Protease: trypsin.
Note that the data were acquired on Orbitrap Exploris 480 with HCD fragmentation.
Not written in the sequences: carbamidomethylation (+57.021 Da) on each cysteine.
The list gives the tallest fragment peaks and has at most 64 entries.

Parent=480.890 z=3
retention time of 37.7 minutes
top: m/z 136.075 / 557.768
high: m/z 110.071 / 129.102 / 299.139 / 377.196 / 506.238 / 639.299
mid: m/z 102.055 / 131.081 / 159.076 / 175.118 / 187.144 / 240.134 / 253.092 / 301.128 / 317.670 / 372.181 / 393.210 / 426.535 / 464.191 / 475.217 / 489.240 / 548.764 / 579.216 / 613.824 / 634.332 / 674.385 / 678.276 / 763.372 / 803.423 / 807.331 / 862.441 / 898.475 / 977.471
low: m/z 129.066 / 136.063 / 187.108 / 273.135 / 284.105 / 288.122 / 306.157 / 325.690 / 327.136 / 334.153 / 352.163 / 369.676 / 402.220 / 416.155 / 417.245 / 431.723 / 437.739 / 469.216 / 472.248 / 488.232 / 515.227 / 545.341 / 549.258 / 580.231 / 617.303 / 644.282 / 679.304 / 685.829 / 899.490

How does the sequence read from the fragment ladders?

Neutral precursor mass: 1439.648 Da, from m/z 480.890 at charge 3+.

From a start of water plus a proton (19.018), the y ions read from the C-terminal end:
y1 175.118: +156.100 = R
y2 306.157: +131.039 = M
y3 377.196: +71.039 = A
y4 506.238: +129.042 = E
y5 634.332: +128.094 = K
y6 763.372: +129.040 = E
y7 862.441: +99.069 = V
y8 977.471: +115.030 = D
Last y -> MH+ (whole peptide): 463.18 = a gap, left open

b ladder, read from the N-terminal end, beginning with a proton (1.007):
b2 327.136: +326.129 = a gap consistent with Y + Y
b3 464.191: +137.055 = H
b4 579.216: +115.025 = D
b6 807.331: +228.115 = perhaps D + L/I, or E + V (order unknown)

Together the steps give [326.129 Da]HDVEKEAMR, with each open stretch written as its mass.

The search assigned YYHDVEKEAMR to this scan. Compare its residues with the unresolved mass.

326.129 Da is YY, whose residues add up to 326.127.
Peptide mass: 1439.650 Da (calculated).

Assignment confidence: firm, 99%
Matched peaks: 175.12 is y_1, 306.16 is y_2, 377.20 is y_3, 506.24 is y_4, 634.33 is y_5, 317.67 is y_5++, 763.37 is y_6, 862.44 is y_7, 431.72 is y_7++, 977.47 is y_8, 489.24 is y_8++, 557.77 is y_9++, 372.18 is y_9+++, 639.30 is y_10++, 426.54 is y_10+++, 327.14 is b_2, 464.19 is b_3, 579.22 is b_4, 807.33 is b_6, 488.23 is y_4-H2O, 617.30 is y_5-NH3, 548.76 is y_9-H2O++, 549.26 is y_9-NH3++, 299.14 is a_2, 475.22 is parent-NH3+++, 253.09 is int. HD, 273.14 is int. YH-CO, 301.13 is int. YH, 352.16 is int. HDV, 416.16 is int. YHD, 515.23 is int. YHDV, 102.06 is immonium E, 110.07 is immonium H, 136.08 is immonium Y